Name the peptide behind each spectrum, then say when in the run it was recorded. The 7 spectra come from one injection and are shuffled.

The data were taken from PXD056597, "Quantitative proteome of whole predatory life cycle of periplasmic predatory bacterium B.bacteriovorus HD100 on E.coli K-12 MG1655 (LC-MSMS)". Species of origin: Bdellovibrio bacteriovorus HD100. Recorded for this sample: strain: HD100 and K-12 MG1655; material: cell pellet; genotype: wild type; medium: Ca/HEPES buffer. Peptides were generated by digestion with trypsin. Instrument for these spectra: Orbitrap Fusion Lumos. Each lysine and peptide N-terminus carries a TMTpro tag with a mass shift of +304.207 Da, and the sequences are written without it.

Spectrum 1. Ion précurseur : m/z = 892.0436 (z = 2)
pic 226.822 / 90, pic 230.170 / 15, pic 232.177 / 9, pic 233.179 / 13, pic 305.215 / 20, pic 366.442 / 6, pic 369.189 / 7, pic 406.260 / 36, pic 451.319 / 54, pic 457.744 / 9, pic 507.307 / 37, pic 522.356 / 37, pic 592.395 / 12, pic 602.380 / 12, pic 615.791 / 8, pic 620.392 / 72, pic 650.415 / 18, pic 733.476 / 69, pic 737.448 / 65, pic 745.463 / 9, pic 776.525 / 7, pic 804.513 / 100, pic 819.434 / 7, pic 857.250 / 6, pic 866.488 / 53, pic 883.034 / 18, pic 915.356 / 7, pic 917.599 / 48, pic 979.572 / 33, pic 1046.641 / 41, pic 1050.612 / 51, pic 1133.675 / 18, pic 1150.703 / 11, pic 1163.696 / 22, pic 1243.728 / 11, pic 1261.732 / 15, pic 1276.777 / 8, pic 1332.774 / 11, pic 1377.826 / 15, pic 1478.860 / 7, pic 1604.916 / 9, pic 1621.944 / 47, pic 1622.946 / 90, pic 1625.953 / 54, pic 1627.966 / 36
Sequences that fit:
1. TTLLAIESQAK - 99%
Ion assignments:
pic 226.822 / 90 <?>, pic 230.170 / 15 <?>, pic 232.177 / 9 <?>, pic 233.179 / 13 <?>, pic 305.215 / 20 <whole tag>, pic 366.442 / 6 <?>, pic 369.189 / 7 <?>, pic 406.260 / 36 <b1>, pic 451.319 / 54 <y1>, pic 457.744 / 9 <?>, pic 507.307 / 37 <b2>, pic 522.356 / 37 <y2>, pic 592.395 / 12 <a3>, pic 602.380 / 12 <b3-H2O>, pic 615.791 / 8 <?>, pic 620.392 / 72 <b3>, pic 650.415 / 18 <y3>, pic 733.476 / 69 <b4>, pic 737.448 / 65 <y4>, pic 745.463 / 9 <?>, pic 776.525 / 7 <?>, pic 804.513 / 100 <b5>, pic 819.434 / 7 <?>, pic 857.250 / 6 <?>, pic 866.488 / 53 <y5>, pic 883.034 / 18 <prec-H2O 2+>, pic 915.356 / 7 <?>, pic 917.599 / 48 <b6>, pic 979.572 / 33 <y6>, pic 1046.641 / 41 <b7>, pic 1050.612 / 51 <y7>, pic 1133.675 / 18 <b8>, pic 1150.703 / 11 <?>, pic 1163.696 / 22 <y8>, pic 1243.728 / 11 <b9-H2O>, pic 1261.732 / 15 <b9>, pic 1276.777 / 8 <y9>, pic 1332.774 / 11 <b10>, pic 1377.826 / 15 <y10>, pic 1478.860 / 7 <?>, pic 1604.916 / 9 <?>, pic 1621.944 / 47 <?>, pic 1622.946 / 90 <?>, pic 1625.953 / 54 <?>, pic 1627.966 / 36 <?>
Elution time: 72.6 minutes

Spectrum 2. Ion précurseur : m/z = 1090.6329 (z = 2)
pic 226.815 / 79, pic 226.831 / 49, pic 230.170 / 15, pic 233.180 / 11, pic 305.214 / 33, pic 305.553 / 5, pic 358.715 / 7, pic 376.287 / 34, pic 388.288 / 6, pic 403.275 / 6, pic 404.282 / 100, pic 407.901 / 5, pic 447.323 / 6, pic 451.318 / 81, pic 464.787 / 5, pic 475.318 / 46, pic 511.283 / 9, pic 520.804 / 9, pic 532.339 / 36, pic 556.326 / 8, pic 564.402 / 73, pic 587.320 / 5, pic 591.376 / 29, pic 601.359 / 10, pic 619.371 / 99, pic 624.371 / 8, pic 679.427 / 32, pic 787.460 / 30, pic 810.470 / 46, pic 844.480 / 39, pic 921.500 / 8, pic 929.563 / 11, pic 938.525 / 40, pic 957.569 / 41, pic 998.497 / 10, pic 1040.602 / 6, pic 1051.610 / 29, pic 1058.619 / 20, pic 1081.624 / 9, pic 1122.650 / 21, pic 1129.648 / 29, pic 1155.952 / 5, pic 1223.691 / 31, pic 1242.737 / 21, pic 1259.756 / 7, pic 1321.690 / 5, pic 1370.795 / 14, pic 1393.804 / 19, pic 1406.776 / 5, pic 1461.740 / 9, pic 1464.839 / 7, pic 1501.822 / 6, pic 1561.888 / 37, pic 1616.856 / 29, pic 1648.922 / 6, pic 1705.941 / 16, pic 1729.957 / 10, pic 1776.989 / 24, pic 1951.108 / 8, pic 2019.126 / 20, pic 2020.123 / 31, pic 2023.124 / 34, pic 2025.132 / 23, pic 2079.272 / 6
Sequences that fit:
1. VAGSPAGITALQMDIK - 99%
Ion assignments:
pic 226.815 / 79 <?>, pic 226.831 / 49 <?>, pic 230.170 / 15 <?>, pic 233.180 / 11 <?>, pic 305.214 / 33 <whole tag>, pic 305.553 / 5 <?>, pic 358.715 / 7 <?>, pic 376.287 / 34 <a1>, pic 388.288 / 6 <?>, pic 403.275 / 6 <?>, pic 404.282 / 100 <b1>, pic 407.901 / 5 <?>, pic 447.323 / 6 <a2>, pic 451.318 / 81 <y1>, pic 464.787 / 5 <?>, pic 475.318 / 46 <b2>, pic 511.283 / 9 <int. PAGITA>, pic 520.804 / 9 <?>, pic 532.339 / 36 <b3>, pic 556.326 / 8 <?>, pic 564.402 / 73 <y2>, pic 587.320 / 5 <?>, pic 591.376 / 29 <a4>, pic 601.359 / 10 <b4-H2O>, pic 619.371 / 99 <b4>, pic 624.371 / 8 <?>, pic 679.427 / 32 <y3>, pic 787.460 / 30 <b6>, pic 810.470 / 46 <y4>, pic 844.480 / 39 <b7>, pic 921.500 / 8 <y5-NH3>, pic 929.563 / 11 <?>, pic 938.525 / 40 <y5>, pic 957.569 / 41 <b8>, pic 998.497 / 10 <?>, pic 1040.602 / 6 <b9-H2O>, pic 1051.610 / 29 <y6>, pic 1058.619 / 20 <b9>, pic 1081.624 / 9 <prec-H2O 2+>, pic 1122.650 / 21 <y7>, pic 1129.648 / 29 <b10>, pic 1155.952 / 5 <?>, pic 1223.691 / 31 <y8>, pic 1242.737 / 21 <b11>, pic 1259.756 / 7 <?>, pic 1321.690 / 5 <?>, pic 1370.795 / 14 <b12>, pic 1393.804 / 19 <y10>, pic 1406.776 / 5 <?>, pic 1461.740 / 9 <?>, pic 1464.839 / 7 <y11>, pic 1501.822 / 6 <b13>, pic 1561.888 / 37 <y12>, pic 1616.856 / 29 <b14>, pic 1648.922 / 6 <y13>, pic 1705.941 / 16 <y14>, pic 1729.957 / 10 <b15>, pic 1776.989 / 24 <y15>, pic 1951.108 / 8 <?>, pic 2019.126 / 20 <?>, pic 2020.123 / 31 <?>, pic 2023.124 / 34 <?>, pic 2025.132 / 23 <?>, pic 2079.272 / 6 <?>
Elution time: 81.4 minutes

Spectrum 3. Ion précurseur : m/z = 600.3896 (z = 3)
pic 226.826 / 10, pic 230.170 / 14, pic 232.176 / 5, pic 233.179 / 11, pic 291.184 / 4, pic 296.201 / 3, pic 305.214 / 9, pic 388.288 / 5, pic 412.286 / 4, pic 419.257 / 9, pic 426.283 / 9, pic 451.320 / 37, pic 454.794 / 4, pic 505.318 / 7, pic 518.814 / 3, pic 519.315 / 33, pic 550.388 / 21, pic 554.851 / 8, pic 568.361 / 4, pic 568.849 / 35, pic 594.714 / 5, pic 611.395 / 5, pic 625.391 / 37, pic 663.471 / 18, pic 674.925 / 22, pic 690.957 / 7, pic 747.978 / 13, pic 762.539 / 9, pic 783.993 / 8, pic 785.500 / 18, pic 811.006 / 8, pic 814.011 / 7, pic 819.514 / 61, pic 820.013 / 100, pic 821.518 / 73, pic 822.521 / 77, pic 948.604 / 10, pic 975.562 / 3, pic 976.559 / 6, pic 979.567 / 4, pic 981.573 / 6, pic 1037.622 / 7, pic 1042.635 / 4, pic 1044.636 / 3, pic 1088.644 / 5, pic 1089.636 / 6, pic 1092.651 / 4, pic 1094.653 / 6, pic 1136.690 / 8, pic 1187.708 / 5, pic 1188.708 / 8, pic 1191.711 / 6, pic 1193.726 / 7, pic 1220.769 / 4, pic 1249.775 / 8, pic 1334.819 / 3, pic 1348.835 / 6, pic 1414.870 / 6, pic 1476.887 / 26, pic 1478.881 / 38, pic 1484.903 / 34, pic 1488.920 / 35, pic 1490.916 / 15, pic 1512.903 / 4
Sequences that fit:
1. NKGEVLVK - 99%
Ion assignments:
pic 226.826 / 10 <?>, pic 230.170 / 14 <?>, pic 232.176 / 5 <?>, pic 233.179 / 11 <?>, pic 291.184 / 4 <?>, pic 296.201 / 3 <?>, pic 305.214 / 9 <whole tag>, pic 388.288 / 5 <?>, pic 412.286 / 4 <?>, pic 419.257 / 9 <b1>, pic 426.283 / 9 <b2 2+>, pic 451.320 / 37 <y1>, pic 454.794 / 4 <b3 2+>, pic 505.318 / 7 <?>, pic 518.814 / 3 <?>, pic 519.315 / 33 <b4 2+>, pic 550.388 / 21 <y2>, pic 554.851 / 8 <?>, pic 568.361 / 4 <?>, pic 568.849 / 35 <b5 2+>, pic 594.714 / 5 <prec-NH3 3+>, pic 611.395 / 5 <?>, pic 625.391 / 37 <b6 2+>, pic 663.471 / 18 <y3>, pic 674.925 / 22 <b7 2+>, pic 690.957 / 7 <y7 2+>, pic 747.978 / 13 <?>, pic 762.539 / 9 <y4>, pic 783.993 / 8 <?>, pic 785.500 / 18 <?>, pic 811.006 / 8 <?>, pic 814.011 / 7 <?>, pic 819.514 / 61 <?>, pic 820.013 / 100 <?>, pic 821.518 / 73 <?>, pic 822.521 / 77 <?>, pic 948.604 / 10 <y6>, pic 975.562 / 3 <?>, pic 976.559 / 6 <?>, pic 979.567 / 4 <?>, pic 981.573 / 6 <?>, pic 1037.622 / 7 <b4>, pic 1042.635 / 4 <?>, pic 1044.636 / 3 <?>, pic 1088.644 / 5 <?>, pic 1089.636 / 6 <?>, pic 1092.651 / 4 <?>, pic 1094.653 / 6 <?>, pic 1136.690 / 8 <b5>, pic 1187.708 / 5 <?>, pic 1188.708 / 8 <?>, pic 1191.711 / 6 <?>, pic 1193.726 / 7 <?>, pic 1220.769 / 4 <?>, pic 1249.775 / 8 <b6>, pic 1334.819 / 3 <?>, pic 1348.835 / 6 <b7>, pic 1414.870 / 6 <?>, pic 1476.887 / 26 <?>, pic 1478.881 / 38 <?>, pic 1484.903 / 34 <?>, pic 1488.920 / 35 <?>, pic 1490.916 / 15 <?>, pic 1512.903 / 4 <?>
Elution time: 53.0 minutes

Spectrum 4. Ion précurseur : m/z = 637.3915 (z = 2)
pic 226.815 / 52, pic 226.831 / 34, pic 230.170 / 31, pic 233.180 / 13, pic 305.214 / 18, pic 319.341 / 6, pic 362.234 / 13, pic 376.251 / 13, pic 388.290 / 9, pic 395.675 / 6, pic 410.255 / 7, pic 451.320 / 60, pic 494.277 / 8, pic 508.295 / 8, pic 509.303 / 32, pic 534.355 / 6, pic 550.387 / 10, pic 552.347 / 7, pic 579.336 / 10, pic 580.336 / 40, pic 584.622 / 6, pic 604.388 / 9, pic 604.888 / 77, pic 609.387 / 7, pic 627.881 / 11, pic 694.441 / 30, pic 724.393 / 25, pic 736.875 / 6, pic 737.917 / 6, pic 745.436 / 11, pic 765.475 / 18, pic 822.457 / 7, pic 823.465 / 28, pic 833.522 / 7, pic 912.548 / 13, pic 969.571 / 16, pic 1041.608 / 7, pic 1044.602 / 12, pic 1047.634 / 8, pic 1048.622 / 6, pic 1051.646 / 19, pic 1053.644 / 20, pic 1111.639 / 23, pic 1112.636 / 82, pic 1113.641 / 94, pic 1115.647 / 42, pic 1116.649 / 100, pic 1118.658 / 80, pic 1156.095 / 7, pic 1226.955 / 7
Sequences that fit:
1. GFAGSVK - 98%
Ion assignments:
pic 226.815 / 52 <?>, pic 226.831 / 34 <?>, pic 230.170 / 31 <?>, pic 233.180 / 13 <?>, pic 305.214 / 18 <whole tag>, pic 319.341 / 6 <?>, pic 362.234 / 13 <b1>, pic 376.251 / 13 <?>, pic 388.290 / 9 <?>, pic 395.675 / 6 <?>, pic 410.255 / 7 <?>, pic 451.320 / 60 <y1>, pic 494.277 / 8 <?>, pic 508.295 / 8 <?>, pic 509.303 / 32 <b2>, pic 534.355 / 6 <?>, pic 550.387 / 10 <y2>, pic 552.347 / 7 <a3>, pic 579.336 / 10 <?>, pic 580.336 / 40 <b3>, pic 584.622 / 6 <?>, pic 604.388 / 9 <?>, pic 604.888 / 77 <?>, pic 609.387 / 7 <?>, pic 627.881 / 11 <?>, pic 694.441 / 30 <y4>, pic 724.393 / 25 <b5>, pic 736.875 / 6 <?>, pic 737.917 / 6 <?>, pic 745.436 / 11 <?>, pic 765.475 / 18 <y5>, pic 822.457 / 7 <?>, pic 823.465 / 28 <b6>, pic 833.522 / 7 <?>, pic 912.548 / 13 <y6>, pic 969.571 / 16 <?>, pic 1041.608 / 7 <?>, pic 1044.602 / 12 <?>, pic 1047.634 / 8 <?>, pic 1048.622 / 6 <?>, pic 1051.646 / 19 <?>, pic 1053.644 / 20 <?>, pic 1111.639 / 23 <?>, pic 1112.636 / 82 <?>, pic 1113.641 / 94 <?>, pic 1115.647 / 42 <?>, pic 1116.649 / 100 <?>, pic 1118.658 / 80 <?>, pic 1156.095 / 7 <?>, pic 1226.955 / 7 <?>
Elution time: 52.2 minutes

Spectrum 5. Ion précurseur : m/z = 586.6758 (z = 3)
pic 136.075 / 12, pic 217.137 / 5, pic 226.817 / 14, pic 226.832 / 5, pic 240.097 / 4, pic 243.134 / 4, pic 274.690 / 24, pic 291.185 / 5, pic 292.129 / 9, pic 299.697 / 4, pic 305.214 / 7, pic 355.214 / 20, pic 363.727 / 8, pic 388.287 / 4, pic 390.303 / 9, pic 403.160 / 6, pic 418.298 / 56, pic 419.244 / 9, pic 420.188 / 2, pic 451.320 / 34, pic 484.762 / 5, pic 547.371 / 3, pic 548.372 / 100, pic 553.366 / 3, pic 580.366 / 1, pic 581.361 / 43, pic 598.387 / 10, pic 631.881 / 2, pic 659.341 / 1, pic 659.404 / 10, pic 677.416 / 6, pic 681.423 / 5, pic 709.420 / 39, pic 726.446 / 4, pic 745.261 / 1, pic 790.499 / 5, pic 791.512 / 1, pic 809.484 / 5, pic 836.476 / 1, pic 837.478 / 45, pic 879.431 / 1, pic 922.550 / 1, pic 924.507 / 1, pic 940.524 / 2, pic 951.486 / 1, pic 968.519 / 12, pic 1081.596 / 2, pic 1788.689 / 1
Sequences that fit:
1. IYQQMLEPK - 99%
Ion assignments:
pic 136.075 / 12 <Imm-Y>, pic 217.137 / 5 <?>, pic 226.817 / 14 <?>, pic 226.832 / 5 <?>, pic 240.097 / 4 <?>, pic 243.134 / 4 <int. LE>, pic 274.690 / 24 <y2 2+>, pic 291.185 / 5 <?>, pic 292.129 / 9 <int. YQ>, pic 299.697 / 4 <?>, pic 305.214 / 7 <whole tag>, pic 355.214 / 20 <?>, pic 363.727 / 8 <?>, pic 388.287 / 4 <?>, pic 390.303 / 9 <a1>, pic 403.160 / 6 <?>, pic 418.298 / 56 <b1>, pic 419.244 / 9 <?>, pic 420.188 / 2 <int. YQQ>, pic 451.320 / 34 <y1>, pic 484.762 / 5 <?>, pic 547.371 / 3 <?>, pic 548.372 / 100 <y2>, pic 553.366 / 3 <a2>, pic 580.366 / 1 <?>, pic 581.361 / 43 <b2>, pic 598.387 / 10 <?>, pic 631.881 / 2 <?>, pic 659.341 / 1 <?>, pic 659.404 / 10 <y3-H2O>, pic 677.416 / 6 <y3>, pic 681.423 / 5 <a3>, pic 709.420 / 39 <b3>, pic 726.446 / 4 <?>, pic 745.261 / 1 <?>, pic 790.499 / 5 <y4>, pic 791.512 / 1 <?>, pic 809.484 / 5 <a4>, pic 836.476 / 1 <?>, pic 837.478 / 45 <b4>, pic 879.431 / 1 <?>, pic 922.550 / 1 <?>, pic 924.507 / 1 <?>, pic 940.524 / 2 <a5>, pic 951.486 / 1 <b5-NH3>, pic 968.519 / 12 <b5>, pic 1081.596 / 2 <b6>, pic 1788.689 / 1 <?>
Elution time: 71.3 minutes

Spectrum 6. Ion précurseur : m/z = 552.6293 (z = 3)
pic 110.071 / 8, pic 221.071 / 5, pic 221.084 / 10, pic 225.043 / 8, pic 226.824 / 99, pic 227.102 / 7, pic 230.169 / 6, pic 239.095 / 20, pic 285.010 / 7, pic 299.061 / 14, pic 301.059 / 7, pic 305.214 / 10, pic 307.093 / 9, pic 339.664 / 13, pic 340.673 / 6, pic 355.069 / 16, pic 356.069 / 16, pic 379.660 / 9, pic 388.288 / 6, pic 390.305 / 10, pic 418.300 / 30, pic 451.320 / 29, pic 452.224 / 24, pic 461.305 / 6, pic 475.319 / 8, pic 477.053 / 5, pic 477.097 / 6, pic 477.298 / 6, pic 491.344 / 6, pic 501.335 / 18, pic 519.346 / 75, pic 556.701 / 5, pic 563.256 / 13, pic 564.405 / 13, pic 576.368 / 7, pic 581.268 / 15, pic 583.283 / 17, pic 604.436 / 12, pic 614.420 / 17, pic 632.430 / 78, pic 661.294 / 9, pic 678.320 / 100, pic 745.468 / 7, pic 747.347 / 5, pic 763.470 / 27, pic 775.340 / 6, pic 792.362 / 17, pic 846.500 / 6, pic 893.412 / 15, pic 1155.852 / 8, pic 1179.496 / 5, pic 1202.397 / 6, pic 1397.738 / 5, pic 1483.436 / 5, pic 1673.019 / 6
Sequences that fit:
1. LTLMTNPEYNR - 99%
Ion assignments:
pic 110.071 / 8 <?>, pic 221.071 / 5 <?>, pic 221.084 / 10 <?>, pic 225.043 / 8 <?>, pic 226.824 / 99 <?>, pic 227.102 / 7 <int. PE>, pic 230.169 / 6 <?>, pic 239.095 / 20 <?>, pic 285.010 / 7 <?>, pic 299.061 / 14 <?>, pic 301.059 / 7 <?>, pic 305.214 / 10 <whole tag>, pic 307.093 / 9 <?>, pic 339.664 / 13 <y5 2+>, pic 340.673 / 6 <?>, pic 355.069 / 16 <?>, pic 356.069 / 16 <?>, pic 379.660 / 9 <?>, pic 388.288 / 6 <?>, pic 390.305 / 10 <a1>, pic 418.300 / 30 <b1>, pic 451.320 / 29 <?>, pic 452.224 / 24 <y3>, pic 461.305 / 6 <?>, pic 475.319 / 8 <?>, pic 477.053 / 5 <?>, pic 477.097 / 6 <?>, pic 477.298 / 6 <?>, pic 491.344 / 6 <?>, pic 501.335 / 18 <b2-H2O>, pic 519.346 / 75 <b2>, pic 556.701 / 5 <?>, pic 563.256 / 13 <y4-H2O>, pic 564.405 / 13 <?>, pic 576.368 / 7 <?>, pic 581.268 / 15 <y4>, pic 583.283 / 17 <?>, pic 604.436 / 12 <a3>, pic 614.420 / 17 <b3-H2O>, pic 632.430 / 78 <b3>, pic 661.294 / 9 <y5-NH3>, pic 678.320 / 100 <y5>, pic 745.468 / 7 <?>, pic 747.347 / 5 <?>, pic 763.470 / 27 <b4>, pic 775.340 / 6 <y6-NH3>, pic 792.362 / 17 <y6>, pic 846.500 / 6 <b5-H2O>, pic 893.412 / 15 <y7>, pic 1155.852 / 8 <?>, pic 1179.496 / 5 <?>, pic 1202.397 / 6 <?>, pic 1397.738 / 5 <?>, pic 1483.436 / 5 <?>, pic 1673.019 / 6 <?>
Elution time: 67.6 minutes

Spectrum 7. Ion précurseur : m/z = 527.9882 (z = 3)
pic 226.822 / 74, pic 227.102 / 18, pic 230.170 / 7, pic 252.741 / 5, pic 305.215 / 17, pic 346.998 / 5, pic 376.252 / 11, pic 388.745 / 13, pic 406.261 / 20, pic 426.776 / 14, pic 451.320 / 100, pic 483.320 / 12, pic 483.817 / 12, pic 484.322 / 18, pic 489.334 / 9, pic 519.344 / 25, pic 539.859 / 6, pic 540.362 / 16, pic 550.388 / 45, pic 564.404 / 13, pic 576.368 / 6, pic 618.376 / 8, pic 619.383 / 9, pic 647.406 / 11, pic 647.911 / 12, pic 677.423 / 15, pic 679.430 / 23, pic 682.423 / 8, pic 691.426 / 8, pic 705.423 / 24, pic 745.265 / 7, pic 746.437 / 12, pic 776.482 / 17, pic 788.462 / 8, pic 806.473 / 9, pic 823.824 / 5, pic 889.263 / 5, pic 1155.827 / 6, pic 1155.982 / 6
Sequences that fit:
1. TLWTPEVK - 99%
Ion assignments:
pic 226.822 / 74 <?>, pic 227.102 / 18 <int. PE>, pic 230.170 / 7 <?>, pic 252.741 / 5 <?>, pic 305.215 / 17 <whole tag>, pic 346.998 / 5 <?>, pic 376.252 / 11 <?>, pic 388.745 / 13 <y4 2+>, pic 406.261 / 20 <b1>, pic 426.776 / 14 <?>, pic 451.320 / 100 <y1>, pic 483.320 / 12 <?>, pic 483.817 / 12 <?>, pic 484.322 / 18 <?>, pic 489.334 / 9 <?>, pic 519.344 / 25 <b2>, pic 539.859 / 6 <?>, pic 540.362 / 16 <?>, pic 550.388 / 45 <y2>, pic 564.404 / 13 <?>, pic 576.368 / 6 <?>, pic 618.376 / 8 <?>, pic 619.383 / 9 <?>, pic 647.406 / 11 <?>, pic 647.911 / 12 <?>, pic 677.423 / 15 <a3>, pic 679.430 / 23 <y3>, pic 682.423 / 8 <?>, pic 691.426 / 8 <?>, pic 705.423 / 24 <b3>, pic 745.265 / 7 <?>, pic 746.437 / 12 <?>, pic 776.482 / 17 <y4>, pic 788.462 / 8 <b4-H2O>, pic 806.473 / 9 <b4>, pic 823.824 / 5 <?>, pic 889.263 / 5 <?>, pic 1155.827 / 6 <?>, pic 1155.982 / 6 <?>
Elution time: 73.1 minutes